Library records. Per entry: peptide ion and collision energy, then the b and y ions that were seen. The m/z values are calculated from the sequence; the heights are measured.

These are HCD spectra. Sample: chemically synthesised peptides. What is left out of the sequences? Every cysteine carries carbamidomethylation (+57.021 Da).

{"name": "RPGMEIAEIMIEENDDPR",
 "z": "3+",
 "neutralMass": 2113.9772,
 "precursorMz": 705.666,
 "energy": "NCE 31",
 "mz_values": [272.172, 884.429, 997.514, 874.354, 1128.554, 499.260, 987.438, 745.311, 175.119, 442.718, 1118.478, 684.350, 564.781, 755.387, 616.269, 571.266, 378.197, 254.161],
 "intensity_values": [100, 42, 29, 23, 20, 14, 14, 11, 11, 10, 8, 8, 8, 7, 3, 3, 2, 2],
 "annotation": ["y2", "b8", "b9", "y7", "b10", "b9++", "y8", "y6", "y1", "b8++", "y9", "b6", "b10++", "b7", "y5", "b5", "b7++", "b2"]}

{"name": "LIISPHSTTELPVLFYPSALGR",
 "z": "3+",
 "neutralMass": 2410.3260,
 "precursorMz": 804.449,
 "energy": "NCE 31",
 "mz_values": [600.346, 910.478, 1192.657, 763.410, 1079.573, 1023.562, 645.359, 694.893, 1219.683, 596.832, 227.175, 540.290, 1388.778, 300.677, 610.345, 382.208, 1122.631, 175.119, 503.294, 416.262, 340.259, 232.140],
 "intensity_values": [100, 64, 52, 49, 30, 29, 23, 17, 16, 15, 14, 11, 11, 9, 8, 7, 6, 5, 5, 3, 2, 2],
 "annotation": ["y6", "y8", "b11", "y7", "b10", "y9", "b12++", "b13++", "y11", "b11++", "b2", "b10++", "b13", "y6++", "y11++", "y7++", "y10", "y1", "y5", "y4", "b3", "y2"]}

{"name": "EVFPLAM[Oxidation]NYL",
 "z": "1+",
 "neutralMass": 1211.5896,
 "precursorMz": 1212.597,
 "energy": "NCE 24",
 "mz_values": [837.417, 984.486, 1081.502, 804.396, 657.361, 627.281, 918.439, 556.244, 586.324, 740.365, 473.239, 376.187, 409.208],
 "intensity_values": [100, 40, 29, 15, 13, 11, 10, 9, 3, 2, 1, 1, 1],
 "annotation": ["y7", "y8", "b9", "b7", "b6", "y5", "b8", "y4", "b5", "y6", "b4", "b3", "y3"]}